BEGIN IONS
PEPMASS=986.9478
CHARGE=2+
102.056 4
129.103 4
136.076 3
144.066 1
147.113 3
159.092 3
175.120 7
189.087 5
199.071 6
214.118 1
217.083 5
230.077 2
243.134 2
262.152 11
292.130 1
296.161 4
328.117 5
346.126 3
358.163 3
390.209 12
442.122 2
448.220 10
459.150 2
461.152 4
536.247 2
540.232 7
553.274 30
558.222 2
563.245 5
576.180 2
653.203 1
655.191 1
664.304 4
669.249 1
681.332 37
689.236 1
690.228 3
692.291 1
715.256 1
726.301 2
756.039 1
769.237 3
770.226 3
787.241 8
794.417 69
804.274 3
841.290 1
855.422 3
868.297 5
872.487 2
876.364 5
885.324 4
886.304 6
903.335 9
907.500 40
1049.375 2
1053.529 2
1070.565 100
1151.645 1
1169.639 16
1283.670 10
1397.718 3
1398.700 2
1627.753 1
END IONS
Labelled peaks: y1 at 175.120 | y2 at 262.152 | y3 at 390.209 | y4 at 553.274 | y5 at 681.332 | y6 at 794.417 | y7 at 907.500 | y8 at 1070.565 | y9 at 1169.639 | y10 at 1283.670 | y11 at 1397.718 | y13 at 1627.753 | b2 at 217.083 | b3 at 346.126 | b4 at 461.152 | b5 at 576.180 | b6 at 690.228 | b7 at 804.274 | b8 at 903.335 | y4-NH3 at 536.247 | y5-NH3 at 664.304 | y8-NH3 at 1053.529 | b2-H2O at 199.071 | b3-H2O at 328.117 | b7-NH3 at 787.241 | b8-H2O at 885.324 | b8-NH3 at 886.304 | b9-NH3 at 1049.375 | a2 at 189.087 | internal NV at 214.118 | internal DN at 230.077 | internal QY at 292.130 | internal DDNN at 459.150 | E immonium at 102.056 | Y immonium at 136.076
Candidate sequences:
1. DTEDDNNVYILQYQSR	very high
Chemical formula: C83H125N23O33; Theoretical neutral mass: 1971.8810 Da; Bonds covered: 14 of 15; Protein: Uncharacterized protein (Tb09.160.2130, Q38FI0); Residues: 24-39; Taxon: Trypanosoma brucei; Measured neutral mass: 1971.881 Da

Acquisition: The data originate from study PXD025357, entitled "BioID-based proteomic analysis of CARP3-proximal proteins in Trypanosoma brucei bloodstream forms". The sample derives from Trypanosoma brucei. The sample: material: cells; time: bloodstream form. The peptides result from digestion with trypsin. MS/MS acquired on Q Exactive. Where isotope peaks gave a fragment's charge, it was converted to its singly charged m/z.